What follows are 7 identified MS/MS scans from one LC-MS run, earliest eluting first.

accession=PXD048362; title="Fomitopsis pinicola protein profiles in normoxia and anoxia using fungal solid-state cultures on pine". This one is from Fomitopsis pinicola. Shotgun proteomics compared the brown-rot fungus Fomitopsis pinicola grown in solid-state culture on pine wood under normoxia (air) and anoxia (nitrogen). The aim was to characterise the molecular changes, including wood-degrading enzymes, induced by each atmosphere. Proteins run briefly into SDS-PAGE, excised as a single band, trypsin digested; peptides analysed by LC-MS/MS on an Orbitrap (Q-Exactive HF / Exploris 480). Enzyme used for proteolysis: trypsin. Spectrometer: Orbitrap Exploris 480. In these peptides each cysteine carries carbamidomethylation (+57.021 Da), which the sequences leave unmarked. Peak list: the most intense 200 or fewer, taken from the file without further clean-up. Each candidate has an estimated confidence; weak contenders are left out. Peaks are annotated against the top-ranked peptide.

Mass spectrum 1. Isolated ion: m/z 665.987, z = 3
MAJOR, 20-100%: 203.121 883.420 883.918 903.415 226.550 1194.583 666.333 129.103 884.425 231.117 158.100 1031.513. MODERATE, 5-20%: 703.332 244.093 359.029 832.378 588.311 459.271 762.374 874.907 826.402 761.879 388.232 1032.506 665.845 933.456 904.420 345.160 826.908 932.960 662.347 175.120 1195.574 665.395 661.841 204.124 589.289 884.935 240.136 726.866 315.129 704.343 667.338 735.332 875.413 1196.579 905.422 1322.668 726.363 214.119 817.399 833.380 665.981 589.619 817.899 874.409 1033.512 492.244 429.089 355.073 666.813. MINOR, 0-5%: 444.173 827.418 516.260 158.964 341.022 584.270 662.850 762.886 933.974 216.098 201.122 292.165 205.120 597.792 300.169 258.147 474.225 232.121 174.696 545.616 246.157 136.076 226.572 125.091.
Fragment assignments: a2 = 203.121, y16++ = 883.420, y16++ isotope = 883.918, y9 = 903.415, y11 = 1194.583, y16++ 2nd isotope = 884.425, b2 = 231.117, y10 = 1031.513, y7 = 703.332, int. NE = 244.093, y8 = 832.378, y6 = 588.311, y5 = 459.271, y14++ isotope = 762.374, y16-NH3++ = 874.907, y15++ = 826.402, y14++ = 761.879, y4 = 388.232, y17++ isotope = 933.456, y9 isotope = 904.420, b3 = 345.160, y15++ isotope = 826.908, y17++ = 932.960, y12++ isotope = 662.347, y1 = 175.120, y12++ = 661.841, a2 isotope = 204.124, y16++ 3rd isotope = 884.935, int. EK-H2O = 240.136, y13++ isotope = 726.866, int. NEA = 315.129, y16-NH3++ isotope = 875.413, y9 2nd isotope = 905.422, y12 = 1322.668, y13++ = 726.363, int. VN = 214.119, y15-H2O++ = 817.399, y8 isotope = 833.380, y15-H2O++ isotope = 817.899, y16-H2O++ = 874.409, int. AEKY = 492.244, int. NEAE = 444.173, y10++ = 516.260, y12++ 2nd isotope = 662.850, int. NE-CO = 216.098, int. KY = 292.165, y11++ = 597.792, y3-NH3 = 300.169, int. EK = 258.147, b8-H2O++ = 474.225, b2 isotope = 232.121, y2 = 246.157, Y immonium = 136.076
Best hit: MVNEAEKYKAEDEAAAAR (very high, 99%)
Calculated monoisotopic mass: 1994.9368 Da

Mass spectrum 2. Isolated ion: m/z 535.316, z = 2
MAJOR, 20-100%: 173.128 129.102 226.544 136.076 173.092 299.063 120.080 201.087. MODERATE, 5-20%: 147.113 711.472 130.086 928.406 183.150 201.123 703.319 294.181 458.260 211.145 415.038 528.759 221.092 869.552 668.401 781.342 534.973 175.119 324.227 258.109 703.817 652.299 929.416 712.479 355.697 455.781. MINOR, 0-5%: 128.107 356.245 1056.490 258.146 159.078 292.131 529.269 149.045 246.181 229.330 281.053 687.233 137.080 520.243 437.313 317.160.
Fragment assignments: y1-H2O = 129.102, a2 = 173.092, b2 = 201.087, y1 = 147.113, y6 = 711.472, y1-NH3 = 130.086, y8 = 869.552, int. PLL = 324.227, b3 = 258.109, y6 isotope = 712.479, y6++ = 356.245, y2-NH3 = 258.146, int. PLLL = 437.313
Best hit: AEGTPLLLQK (high, 90%)
Calculated monoisotopic mass: 1068.6179 Da

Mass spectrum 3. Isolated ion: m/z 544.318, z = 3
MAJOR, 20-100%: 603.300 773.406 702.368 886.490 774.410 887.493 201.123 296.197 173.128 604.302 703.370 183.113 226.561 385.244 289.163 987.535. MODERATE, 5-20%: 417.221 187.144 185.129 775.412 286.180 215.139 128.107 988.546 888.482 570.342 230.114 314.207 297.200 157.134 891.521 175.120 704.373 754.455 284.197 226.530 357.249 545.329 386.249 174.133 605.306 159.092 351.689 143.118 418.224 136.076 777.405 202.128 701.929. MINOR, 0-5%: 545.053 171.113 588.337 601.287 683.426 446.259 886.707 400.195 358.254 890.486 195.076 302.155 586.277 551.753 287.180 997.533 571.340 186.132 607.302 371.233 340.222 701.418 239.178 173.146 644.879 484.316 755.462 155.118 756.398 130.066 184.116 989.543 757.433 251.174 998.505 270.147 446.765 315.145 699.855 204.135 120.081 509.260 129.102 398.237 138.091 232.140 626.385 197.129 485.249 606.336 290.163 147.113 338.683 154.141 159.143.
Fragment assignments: y5 = 570.342, b2 = 230.114, y8 = 891.521, y1 = 175.120, y7 = 754.455, y11++ = 588.337, y6 = 683.426, y8++ = 446.259, y5 isotope = 571.340, y13++ = 701.418, y12++ = 644.879, y7 isotope = 755.462, y8++ isotope = 446.765
Best hit: TQIINGLHALPGQIR (high, 90%)
Calculated monoisotopic mass: 1629.9315 Da
Likely co-fragmented peptide: VTLAVWQGGR [z=2] - b2 = 201.123, y2 = 232.140, y3 = 289.163, b3 = 314.207, b4 = 385.244, y4 = 417.221, b5 = 484.316, y5 = 603.300, y6 = 702.368, y7 = 773.406, y8 = 886.490, y9 = 987.535

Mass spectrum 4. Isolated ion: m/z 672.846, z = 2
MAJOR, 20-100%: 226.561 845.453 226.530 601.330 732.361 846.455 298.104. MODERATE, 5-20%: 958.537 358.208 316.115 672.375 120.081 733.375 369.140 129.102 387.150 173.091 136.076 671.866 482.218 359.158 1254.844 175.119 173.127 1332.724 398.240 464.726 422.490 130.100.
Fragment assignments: y9 = 845.453, y7 = 601.330, y9 isotope = 846.455, b3-H2O = 298.104, y10 = 958.537, y4 = 358.208, b3 = 316.115, b4-H2O = 369.140, y1-H2O = 129.102, b4 = 387.150, a2 = 173.091, b5-H2O = 482.218, a4 = 359.158
Best hit: EADAILMGSVGGPK (high, 90%)
Calculated monoisotopic mass: 1343.6755 Da

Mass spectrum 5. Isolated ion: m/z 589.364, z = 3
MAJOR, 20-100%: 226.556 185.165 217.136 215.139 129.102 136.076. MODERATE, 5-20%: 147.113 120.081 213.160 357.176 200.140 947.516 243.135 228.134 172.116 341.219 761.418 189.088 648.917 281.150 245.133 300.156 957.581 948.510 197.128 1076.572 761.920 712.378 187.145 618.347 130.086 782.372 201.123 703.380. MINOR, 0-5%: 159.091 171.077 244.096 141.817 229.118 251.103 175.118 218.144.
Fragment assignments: a2 = 215.139, y1-H2O = 129.102, y1 = 147.113, b3 = 357.176, b2 = 243.135, y11++ = 648.917, y8 = 957.581, y3++ = 187.145, y1-NH3 = 130.086
Best hit: LENIIILQNKVDLIK (high, 90%)
Calculated monoisotopic mass: 1765.0713 Da

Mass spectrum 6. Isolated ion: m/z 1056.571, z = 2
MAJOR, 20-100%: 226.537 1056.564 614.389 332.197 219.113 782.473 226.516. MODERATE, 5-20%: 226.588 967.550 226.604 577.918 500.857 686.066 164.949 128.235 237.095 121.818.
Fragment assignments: precursor++ = 1056.564, y6 = 614.389, b3 = 332.197, b2 = 219.113, y8 = 782.473, y10 = 967.550
Best hit: FALISSSDPNLANPAPGITVK (high, 90%)
Calculated monoisotopic mass: 2111.1263 Da

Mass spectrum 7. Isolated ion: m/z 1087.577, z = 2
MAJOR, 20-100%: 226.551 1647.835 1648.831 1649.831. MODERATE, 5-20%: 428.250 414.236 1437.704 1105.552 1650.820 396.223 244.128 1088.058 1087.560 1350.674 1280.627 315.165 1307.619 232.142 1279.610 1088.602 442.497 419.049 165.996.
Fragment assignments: y17 = 1647.835, y17 isotope = 1648.831, y17 2nd isotope = 1649.831, b5 = 428.250, y15 = 1437.704, y11 = 1105.552, int. TAA = 244.128, y14 = 1350.674, y2 = 232.142, y13 = 1279.610
Best hit: AITAAVPLSASSPTFLAGTADGR (high, 90%)
Calculated monoisotopic mass: 2173.1379 Da